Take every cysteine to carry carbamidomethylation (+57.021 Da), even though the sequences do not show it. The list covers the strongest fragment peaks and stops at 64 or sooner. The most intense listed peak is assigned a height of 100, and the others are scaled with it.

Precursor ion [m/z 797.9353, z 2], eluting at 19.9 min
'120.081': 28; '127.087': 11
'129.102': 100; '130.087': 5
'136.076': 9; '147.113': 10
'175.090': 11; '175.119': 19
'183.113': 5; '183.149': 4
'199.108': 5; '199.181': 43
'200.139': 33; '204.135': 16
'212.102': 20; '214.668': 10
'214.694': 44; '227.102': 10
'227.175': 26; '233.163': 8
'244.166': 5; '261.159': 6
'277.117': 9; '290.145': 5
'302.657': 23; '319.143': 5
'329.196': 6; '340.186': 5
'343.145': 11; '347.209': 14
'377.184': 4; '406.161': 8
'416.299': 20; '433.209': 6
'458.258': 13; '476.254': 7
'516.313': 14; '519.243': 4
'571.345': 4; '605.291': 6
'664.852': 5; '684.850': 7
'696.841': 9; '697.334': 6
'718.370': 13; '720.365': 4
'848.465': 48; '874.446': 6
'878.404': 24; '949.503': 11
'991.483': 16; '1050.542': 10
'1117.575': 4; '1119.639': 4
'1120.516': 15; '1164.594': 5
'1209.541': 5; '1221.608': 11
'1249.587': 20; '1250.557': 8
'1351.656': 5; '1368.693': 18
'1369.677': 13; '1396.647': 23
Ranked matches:
#1 LIFGNTTPYGDLRK (0.99)
Modifications: none | Formula: C73H115N19O21 | Calculated mass: 1593.8515 Da | Precursor error: +2.9 ppm | Explained intensity: 40% | Backbone bonds with an ion: 7 of 13 | Source protein: Acireductone synthase (BRADI_2g03713v3, A0A0Q3FX52) | Taxon: Brachypodium distachyon | Order taken from the database: N5-T6, P8-D11, L12-R13
What each peak is:
* 129.10 = y1-H2O
* 848.47 = y7
* 199.18 = a2
* 120.08 = Imm-F
* 227.18 = b2
* 416.30 = y3
* 1368.69 = y12
* 949.50 = y8
* 1221.61 = y11
* 147.11 = y1
* 136.08 = Imm-Y
* 684.85 = y12++
* 319.14 = internal-FGN
* 130.09 = y1-NH3
* 1164.59 = y10
* 1351.66 = y12-NH3
Probable co-eluting peptide: AKFEELCSDLIDR, 2+, precursor 798.40. Ions: y1 175.12, b2 200.14, y2 290.15, b3 347.21, b4 476.25, y4 516.31, b5 605.29, y6 718.37, b7 878.40, y8 991.48, y11 1396.65

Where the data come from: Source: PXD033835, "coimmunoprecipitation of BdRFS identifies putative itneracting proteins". Sample organism: Brachypodium distachyon. Sample conditions: material: leaf; health: healthy; extract: co-immunoprecipitation eluate, in-gel trypsin digest. The protease used was trypsin. Fragment spectra were generated by HCD and measured on Q Exactive HF.